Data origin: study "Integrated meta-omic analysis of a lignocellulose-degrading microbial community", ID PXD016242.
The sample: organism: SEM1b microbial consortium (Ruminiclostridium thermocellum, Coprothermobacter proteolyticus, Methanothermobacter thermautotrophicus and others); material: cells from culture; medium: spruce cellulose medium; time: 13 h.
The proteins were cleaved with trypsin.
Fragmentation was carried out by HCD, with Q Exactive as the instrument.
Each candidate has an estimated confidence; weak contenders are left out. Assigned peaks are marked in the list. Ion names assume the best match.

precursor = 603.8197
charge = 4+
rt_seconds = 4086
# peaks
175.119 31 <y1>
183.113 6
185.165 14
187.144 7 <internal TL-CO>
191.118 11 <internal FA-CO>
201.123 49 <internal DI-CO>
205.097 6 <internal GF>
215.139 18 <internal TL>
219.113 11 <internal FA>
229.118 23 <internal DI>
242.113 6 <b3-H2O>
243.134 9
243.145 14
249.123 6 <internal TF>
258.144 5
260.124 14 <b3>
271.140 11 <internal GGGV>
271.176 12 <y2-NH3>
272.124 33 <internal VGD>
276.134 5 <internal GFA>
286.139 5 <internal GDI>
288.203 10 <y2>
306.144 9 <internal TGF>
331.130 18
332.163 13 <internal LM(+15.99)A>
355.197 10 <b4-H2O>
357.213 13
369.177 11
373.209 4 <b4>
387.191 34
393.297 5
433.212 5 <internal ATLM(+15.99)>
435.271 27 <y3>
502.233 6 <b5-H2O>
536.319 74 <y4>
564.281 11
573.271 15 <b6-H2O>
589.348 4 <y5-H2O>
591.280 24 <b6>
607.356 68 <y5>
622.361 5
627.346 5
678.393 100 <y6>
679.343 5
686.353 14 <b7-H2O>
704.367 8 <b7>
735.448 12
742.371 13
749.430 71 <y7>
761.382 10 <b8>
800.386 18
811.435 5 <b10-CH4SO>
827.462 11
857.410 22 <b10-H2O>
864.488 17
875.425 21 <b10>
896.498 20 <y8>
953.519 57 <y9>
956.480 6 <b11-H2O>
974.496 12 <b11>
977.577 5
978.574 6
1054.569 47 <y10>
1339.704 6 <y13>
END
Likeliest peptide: SATLM(+15.99)ALGGGVVGDITGFAAATFLR - 99%
Molecular formula: C107H174N28O33S
Calculated monoisotopic mass: 2411.2519 Da
Precursor mass error: -0.9 ppm
Bond coverage: 18 of 24
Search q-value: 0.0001
Protein: 3-dehydroquinate synthase (aroB, A3DDJ2)
Position in protein: 96-120
Neutral mass: 2411.250 Da
Order taken from the database: S1-T3, M5-A6, G13-I15